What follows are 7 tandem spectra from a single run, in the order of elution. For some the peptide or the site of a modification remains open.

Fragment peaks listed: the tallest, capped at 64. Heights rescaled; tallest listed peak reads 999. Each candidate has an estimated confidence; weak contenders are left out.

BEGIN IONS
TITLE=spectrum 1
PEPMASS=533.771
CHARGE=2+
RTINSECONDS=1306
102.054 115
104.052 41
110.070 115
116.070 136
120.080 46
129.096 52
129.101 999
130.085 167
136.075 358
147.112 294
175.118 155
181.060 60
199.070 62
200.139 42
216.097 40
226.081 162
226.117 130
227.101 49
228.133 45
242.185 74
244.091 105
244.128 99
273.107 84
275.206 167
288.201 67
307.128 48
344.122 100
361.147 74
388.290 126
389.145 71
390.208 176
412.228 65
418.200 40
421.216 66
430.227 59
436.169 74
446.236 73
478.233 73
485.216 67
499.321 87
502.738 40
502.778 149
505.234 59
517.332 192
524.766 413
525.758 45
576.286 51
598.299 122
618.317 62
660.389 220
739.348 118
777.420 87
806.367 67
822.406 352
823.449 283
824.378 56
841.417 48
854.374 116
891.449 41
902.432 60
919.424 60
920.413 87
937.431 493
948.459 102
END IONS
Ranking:
1. KDGFIDSQR as its M+1 isotope [good]
Order taken from the database: G3-F4, S7-Q8
Fragment annotation: 120.080: F immonium; 175.118: y(1); 216.097: b(4)-NH3++; 226.117: b(2)-H2O; 227.101: b(2)-NH3; 244.128: b(2); 390.208: y(3); 505.234: y(4); 618.317: y(5); 822.406: y(7); 919.424: y(8)-H2O; 920.413: y(8)-NH3; 937.431: y(8)

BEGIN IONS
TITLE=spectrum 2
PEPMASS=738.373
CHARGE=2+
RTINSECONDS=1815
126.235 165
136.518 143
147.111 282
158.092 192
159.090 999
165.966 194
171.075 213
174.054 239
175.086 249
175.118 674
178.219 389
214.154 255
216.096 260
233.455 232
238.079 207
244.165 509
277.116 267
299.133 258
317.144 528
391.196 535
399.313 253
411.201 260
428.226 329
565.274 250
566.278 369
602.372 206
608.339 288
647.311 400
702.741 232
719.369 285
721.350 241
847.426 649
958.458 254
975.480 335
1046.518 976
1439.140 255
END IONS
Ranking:
1. TSQLAQSISNW(+15.99)PK [fair]
Fragment annotation: 147.111: y(1); 159.090: W immonium; 171.075: b(2)-H2O; 216.096: SQ internal; 244.165: y(2); 299.133: b(3)-H2O; 317.144: b(3); 428.226: y(3)-H2O; 647.311: y(5); 847.426: y(7); 958.458: y(8)-NH3; 975.480: y(8); 1046.518: y(9)

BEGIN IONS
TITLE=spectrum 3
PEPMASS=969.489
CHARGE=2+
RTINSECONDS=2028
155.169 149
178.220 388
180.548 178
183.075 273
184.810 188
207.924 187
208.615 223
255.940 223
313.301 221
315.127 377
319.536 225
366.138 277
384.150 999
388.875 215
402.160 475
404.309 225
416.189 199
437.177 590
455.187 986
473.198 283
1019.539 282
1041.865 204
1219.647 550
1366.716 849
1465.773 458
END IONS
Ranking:
1. (+42.01)-TGNSAVFSLESNAETLKK [tentative]
Fragment annotation: 183.075: b(2)-H2O; 315.127: b(3); 384.150: b(4)-H2O; 402.160: b(4); 455.187: b(5)-H2O; 473.198: b(5); 1019.539: y(9); 1219.647: y(11); 1366.716: y(12); 1465.773: y(13)

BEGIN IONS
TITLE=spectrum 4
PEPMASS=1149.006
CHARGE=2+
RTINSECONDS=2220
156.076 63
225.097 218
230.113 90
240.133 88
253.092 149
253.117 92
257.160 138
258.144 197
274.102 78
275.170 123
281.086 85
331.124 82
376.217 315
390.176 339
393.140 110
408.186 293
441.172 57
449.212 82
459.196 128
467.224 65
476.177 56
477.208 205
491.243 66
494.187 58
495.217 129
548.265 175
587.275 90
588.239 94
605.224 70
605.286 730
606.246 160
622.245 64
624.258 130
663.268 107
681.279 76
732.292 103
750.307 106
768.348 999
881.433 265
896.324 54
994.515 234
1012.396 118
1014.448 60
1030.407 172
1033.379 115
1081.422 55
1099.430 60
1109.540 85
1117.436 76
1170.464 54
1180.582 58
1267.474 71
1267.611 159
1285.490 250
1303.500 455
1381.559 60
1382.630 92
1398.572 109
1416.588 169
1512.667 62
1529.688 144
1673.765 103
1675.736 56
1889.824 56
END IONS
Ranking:
1. (+42.01)-LDHSEGSFDSADLIYGGDTQK [good]
Order taken from the database: L1-H3, S7-F8, Q20-K21
Fragment annotation: 225.097: HS internal; 230.113: TQ internal; 253.092: DH internal; 253.117: b(2)-H2O; 257.160: y(2)-H2O; 258.144: y(2)-NH3; 274.102: SEG internal; 275.170: y(2); 331.124: GGDT internal; 376.217: y(3); 390.176: b(3)-H2O; 393.140: YGGD internal; 408.186: b(3); 467.224: a(4); 477.208: b(4)-H2O; 491.243: y(4); 495.217: b(4); 548.265: y(5); 587.275: y(6)-H2O; 605.286: y(6); 606.246: b(5)-H2O; 624.258: b(5); 663.268: b(6)-H2O; 681.279: b(6); 750.307: b(7)-H2O; 768.348: y(7); 881.433: y(8); 994.515: y(9); 1012.396: b(9)-H2O; 1030.407: b(9); 1099.430: b(10)-H2O; 1109.540: y(10); 1117.436: b(10); 1170.464: b(11)-H2O; 1180.582: y(11); 1267.611: y(12); 1285.490: b(12)-H2O; 1303.500: b(12); 1382.630: y(13); 1398.572: b(13)-H2O; 1416.588: b(13); 1512.667: y(14)-NH3; 1673.765: y(16); 1889.824: y(18)

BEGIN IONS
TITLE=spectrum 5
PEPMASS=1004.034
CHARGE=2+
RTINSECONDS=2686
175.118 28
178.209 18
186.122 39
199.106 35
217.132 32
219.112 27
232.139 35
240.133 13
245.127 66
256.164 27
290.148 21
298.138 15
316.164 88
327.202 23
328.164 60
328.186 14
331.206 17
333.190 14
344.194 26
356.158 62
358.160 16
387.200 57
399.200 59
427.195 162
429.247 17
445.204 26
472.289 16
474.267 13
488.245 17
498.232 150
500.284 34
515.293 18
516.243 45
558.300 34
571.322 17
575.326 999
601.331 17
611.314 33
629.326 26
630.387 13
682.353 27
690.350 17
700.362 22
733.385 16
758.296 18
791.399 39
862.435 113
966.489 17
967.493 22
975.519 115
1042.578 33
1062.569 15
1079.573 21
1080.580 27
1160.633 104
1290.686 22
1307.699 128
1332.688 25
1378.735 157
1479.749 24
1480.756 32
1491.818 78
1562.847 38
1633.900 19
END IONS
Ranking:
1. EPFAALAFK(+57.02)IATDPFVGR [fair]
Fragment annotation: 175.118: y(1); 199.106: a(2); 217.132: PF-CO internal; 219.112: FA internal; 232.139: y(2); 245.127: PF internal; 256.164: AAL internal; 290.148: FAA internal; 316.164: PFA internal; 327.202: AALA internal; 331.206: y(3); 333.190: FK(+57.02) internal; 344.194: PFV internal; 356.158: b(3)-H2O; 387.200: PFAA internal; 427.195: b(4)-H2O; 445.204: b(4); 488.245: a(5); 498.232: b(5)-H2O; 500.284: PFAAL internal; 516.243: b(5); 558.300: y(5)-NH3; 571.322: PFAALA internal; 575.326: y(5); 601.331: a(6); 611.314: b(6)-H2O; 629.326: b(6); 682.353: b(7)-H2O; 690.350: y(6); 700.362: b(7); 791.399: y(7); 862.435: y(8); 975.519: y(9); 1160.633: y(10); 1290.686: y(11)-NH3; 1307.699: y(11); 1378.735: y(12); 1491.818: y(13); 1562.847: y(14); 1633.900: y(15)

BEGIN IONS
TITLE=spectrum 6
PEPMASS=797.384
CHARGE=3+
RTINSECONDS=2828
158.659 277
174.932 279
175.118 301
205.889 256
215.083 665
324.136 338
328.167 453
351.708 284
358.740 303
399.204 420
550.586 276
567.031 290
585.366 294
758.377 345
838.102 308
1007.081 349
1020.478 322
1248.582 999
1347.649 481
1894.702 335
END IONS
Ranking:
1. (+26.02)-MGLAM(+15.99)GVNNLVDIFDEKYYR [tentative]
Fragment annotation: 175.118: y(1); 215.083: b(2); 328.167: b(3); 399.204: b(4); 758.377: y(5); 1020.478: y(7); 1248.582: y(9); 1347.649: y(10)

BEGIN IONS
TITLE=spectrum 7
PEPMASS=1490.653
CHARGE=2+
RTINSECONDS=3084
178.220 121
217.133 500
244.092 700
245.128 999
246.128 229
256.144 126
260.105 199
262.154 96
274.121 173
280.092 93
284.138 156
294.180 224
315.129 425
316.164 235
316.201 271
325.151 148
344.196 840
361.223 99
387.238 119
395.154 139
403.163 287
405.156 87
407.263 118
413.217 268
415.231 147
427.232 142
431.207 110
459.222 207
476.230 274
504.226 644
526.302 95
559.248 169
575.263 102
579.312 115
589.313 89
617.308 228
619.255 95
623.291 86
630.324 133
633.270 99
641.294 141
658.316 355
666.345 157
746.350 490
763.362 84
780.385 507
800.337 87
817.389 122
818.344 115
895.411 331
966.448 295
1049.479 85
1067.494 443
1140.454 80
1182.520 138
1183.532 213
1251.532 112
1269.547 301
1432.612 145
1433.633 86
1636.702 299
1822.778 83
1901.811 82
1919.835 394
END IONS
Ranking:
1. DQAPFVC(+57.02)IEPWFGYSDTADNSGDLFK as its M+1 isotope [firm]
Order taken from the database: D1-Q2, P4-F5, I8-E9, F12-G13, G22-D23, F25-K26
Fragment annotation: 217.133: PF-CO internal; 244.092: b(2); 245.128: PF internal; 246.128: C(+57.02)I-CO internal; 256.144: PW-CO internal; 260.105: VC(+57.02) internal; 274.121: C(+57.02)I internal; 284.138: PW internal; 294.180: y(2); 315.129: b(3); 316.164: APF internal; 344.196: PFV internal; 395.154: b(4)-NH3; 403.163: C(+57.02)IE internal; 407.263: y(3); 415.231: APFV internal; 431.207: PWF internal; 504.226: PFVC(+57.02) internal; 559.248: b(5); 579.312: y(5); 617.308: PFVC(+57.02)I internal; 630.324: a(6); 641.294: b(6)-NH3; 658.316: b(6); 666.345: y(6); 746.350: PFVC(+57.02)IE internal; 763.362: y(7)-NH3; 780.385: y(7); 800.337: b(7)-H2O; 818.344: b(7); 895.411: y(8); 966.448: y(9); 1049.479: y(10)-H2O; 1067.494: y(10); 1182.520: y(11); 1183.532: y(11) 13C; 1251.532: y(12)-H2O; 1269.547: y(12); 1432.612: y(13); 1636.702: y(15); 1822.778: y(16); 1901.811: y(17)-H2O; 1919.835: y(17)

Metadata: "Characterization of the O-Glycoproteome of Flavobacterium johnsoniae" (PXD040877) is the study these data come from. Source species: Flavobacterium johnsoniae UW101. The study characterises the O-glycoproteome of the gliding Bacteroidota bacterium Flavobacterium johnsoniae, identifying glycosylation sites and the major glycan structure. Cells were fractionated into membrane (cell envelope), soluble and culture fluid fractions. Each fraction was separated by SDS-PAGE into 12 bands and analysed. Sample details: strain: UW101; material: soluble fraction; extract: SDS-PAGE gel bands, trypsin digest. Enzyme used for proteolysis: trypsin. Acquired on Orbitrap Fusion Lumos.